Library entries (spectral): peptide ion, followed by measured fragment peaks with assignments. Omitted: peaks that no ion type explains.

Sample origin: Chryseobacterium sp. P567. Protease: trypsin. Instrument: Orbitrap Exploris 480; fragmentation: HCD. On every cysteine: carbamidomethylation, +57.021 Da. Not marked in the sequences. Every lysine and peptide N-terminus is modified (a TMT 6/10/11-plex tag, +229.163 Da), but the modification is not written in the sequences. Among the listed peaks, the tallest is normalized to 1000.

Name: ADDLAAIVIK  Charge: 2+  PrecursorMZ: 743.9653
230.170 [722] "whole tag"
256.165 [27] "internal LAA"
273.212 [99] "a1"
301.207 [169] "b1"
371.192 [29] "internal DLAA"
376.276 [842] "y1"
416.234 [374] "b2"
489.360 [648] "y2"
531.261 [1000] "b3"
588.428 [496] "y3"
616.349 [35] "a4"
644.345 [339] "b4"
687.387 [58] "a5"
701.512 [266] "y4"
715.382 [489] "b5"
734.959 [135] "precursor-H2O++"
758.422 [56] "a6"
772.548 [291] "y5"
786.418 [854] "b6"
843.584 [258] "y6"
871.511 [55] "a7"
899.502 [711] "b7"
956.669 [340] "y7"
998.570 [559] "b8"
1071.697 [155] "y8"
1111.655 [219] "b9"
1186.724 [110] "y9"
Est. probability: 99%

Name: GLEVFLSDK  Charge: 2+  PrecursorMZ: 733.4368
120.081 [71] "Imm-F"
230.170 [906] "whole tag"
243.134 [26] "internal LE"
259.196 [43] "a1"
287.192 [241] "b1"
372.281 [164] "a2"
376.276 [1000] "y1"
400.276 [237] "b2"
491.303 [155] "y2"
501.324 [151] "a3"
529.318 [802] "b3"
578.335 [388] "y3"
600.393 [133] "a4"
628.386 [567] "b4"
691.419 [308] "y4"
724.433 [145] "precursor-H2O++"
747.460 [96] "a5"
775.454 [573] "b5"
838.486 [432] "y5"
860.544 [52] "a6"
888.538 [311] "b6"
937.554 [264] "y6"
947.573 [25] "a7"
957.557 [24] "b7-H2O"
975.569 [126] "b7"
1048.586 [22] "y7-H2O"
1066.597 [187] "y7"
1072.585 [35] "b8-H2O"
1090.597 [495] "b8"
1179.679 [63] "y8"
Est. probability: 99%

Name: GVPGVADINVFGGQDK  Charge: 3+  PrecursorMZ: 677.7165
120.081 [279] "Imm-F"
186.124 [78] "internal NV-CO"
187.071 [60] "internal AD"
201.123 [102] "internal DI-CO"
205.097 [35] "internal FG"
214.119 [51] "internal NV"
228.134 [84] "internal IN"
229.118 [38] "internal DI"
230.170 [285] "whole tag"
254.150 [32] "internal VPG"
287.191 [40] "b1"
343.161 [46] "internal DIN"
358.265 [77] "a2"
376.276 [498] "y1"
386.260 [422] "b2"
440.214 [151] "internal PGVAD"
491.303 [211] "y2"
540.334 [326] "b4"
611.408 [83] "a5"
619.361 [70] "y3"
639.402 [326] "b5"
710.440 [167] "b6"
716.378 [30] "y5-NH3"
733.404 [561] "y5"
825.465 [1000] "b7"
880.471 [463] "y6"
938.549 [95] "b8"
979.540 [58] "y7"
1052.593 [202] "b9"
1093.588 [72] "y8"
Est. probability: 99%

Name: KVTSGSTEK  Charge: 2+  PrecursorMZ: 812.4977
230.170 [1000] "whole tag"
376.275 [650] "y1"
505.320 [108] "y2"
559.434 [183] "a1"
587.429 [600] "b1"
606.365 [100] "y3"
686.494 [294] "b2"
750.421 [165] "y5"
787.542 [125] "b3"
803.491 [360] "precursor-H2O++"
837.448 [200] "y6"
874.579 [86] "b4"
938.496 [343] "y7"
1037.567 [518] "y8"
1248.727 [260] "b8"
Est. probability: 99%

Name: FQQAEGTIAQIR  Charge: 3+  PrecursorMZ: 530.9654
158.093 [90] "y1-NH3"
159.076 [44] "internal GT"
175.119 [306] "y1"
183.076 [45] "internal AE-H2O"
200.103 [129] "internal QA"
201.087 [94] "internal AE"
230.170 [190] "whole tag"
271.176 [131] "y2-NH3"
288.203 [114] "y2"
313.188 [62] "internal IAQ"
349.244 [83] "a1"
370.724 [39] "y7-H2O++"
377.239 [548] "b1"
399.235 [56] "y3-NH3"
416.262 [204] "y3"
470.273 [64] "y4-NH3"
477.302 [99] "a2"
487.299 [1000] "y4"
505.297 [899] "b2"
600.383 [429] "y5"
605.361 [158] "a3"
616.330 [55] "b3-NH3"
633.356 [828] "b3"
676.398 [104] "a4"
687.366 [61] "b4-NH3"
701.431 [155] "y6"
704.393 [414] "b4"
740.441 [174] "y7-H2O"
758.452 [686] "y7"
805.442 [44] "a5"
833.435 [135] "b5"
869.483 [246] "y8-H2O"
887.493 [319] "y8"
890.455 [112] "b6"
940.523 [51] "y9-H2O"
958.535 [84] "y9"
973.492 [97] "b7-H2O"
991.503 [72] "b7"
Est. probability: 99%